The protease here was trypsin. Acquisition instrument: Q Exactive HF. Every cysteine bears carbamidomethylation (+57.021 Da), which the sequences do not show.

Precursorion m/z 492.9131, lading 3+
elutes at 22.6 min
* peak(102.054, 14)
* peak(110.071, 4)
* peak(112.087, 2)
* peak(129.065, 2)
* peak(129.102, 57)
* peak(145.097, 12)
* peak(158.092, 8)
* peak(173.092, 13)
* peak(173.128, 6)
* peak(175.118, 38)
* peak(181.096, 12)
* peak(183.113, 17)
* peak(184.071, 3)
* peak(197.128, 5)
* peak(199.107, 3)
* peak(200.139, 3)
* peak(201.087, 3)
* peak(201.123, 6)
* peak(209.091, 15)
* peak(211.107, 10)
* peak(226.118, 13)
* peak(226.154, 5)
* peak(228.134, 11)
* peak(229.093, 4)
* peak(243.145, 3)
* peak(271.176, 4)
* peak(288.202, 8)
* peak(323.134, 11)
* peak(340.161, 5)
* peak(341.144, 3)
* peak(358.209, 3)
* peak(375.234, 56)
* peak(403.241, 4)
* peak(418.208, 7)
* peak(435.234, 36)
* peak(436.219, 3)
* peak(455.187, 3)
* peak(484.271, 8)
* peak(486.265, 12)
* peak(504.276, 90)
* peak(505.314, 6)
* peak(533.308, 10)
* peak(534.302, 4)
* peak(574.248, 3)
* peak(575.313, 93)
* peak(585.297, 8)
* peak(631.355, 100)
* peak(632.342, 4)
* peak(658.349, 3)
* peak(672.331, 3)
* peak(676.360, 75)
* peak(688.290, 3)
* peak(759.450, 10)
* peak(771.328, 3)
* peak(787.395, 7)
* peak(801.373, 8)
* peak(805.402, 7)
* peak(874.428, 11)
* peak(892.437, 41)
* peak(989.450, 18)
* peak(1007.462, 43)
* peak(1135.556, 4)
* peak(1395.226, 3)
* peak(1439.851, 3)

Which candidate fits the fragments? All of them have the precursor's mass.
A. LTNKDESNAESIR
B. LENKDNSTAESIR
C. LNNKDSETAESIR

Pick C, LNNKDSETAESIR. Matched b and y ions per candidate: 5 for A, 7 for B and 14 for C.

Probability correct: 99%
Assigned peaks:
mz,ion
575.313,y5
504.276,y4
676.360,y6
375.234,y3
1007.462,y9
892.437,y8
175.118,y1
989.450,y9-H2O
183.113,int SI-H2O
102.054,imm. E
173.092,int TA
486.265,y4-H2O
145.097,int TA-CO
874.428,y8-H2O
228.134,b2
211.107,b2-NH3
158.092,y1-NH3
585.297,b5
801.373,b7
288.202,y2
787.395,y7-H2O
805.402,y7
201.123,int SI
173.128,int SI-CO
271.176,y2-NH3
229.093,int NN
1135.556,y10
358.209,y3-NH3
243.145,int NK
658.349,y6-H2O
672.331,b6
200.139,a2
201.087,int AE
112.087,imm. R-NH3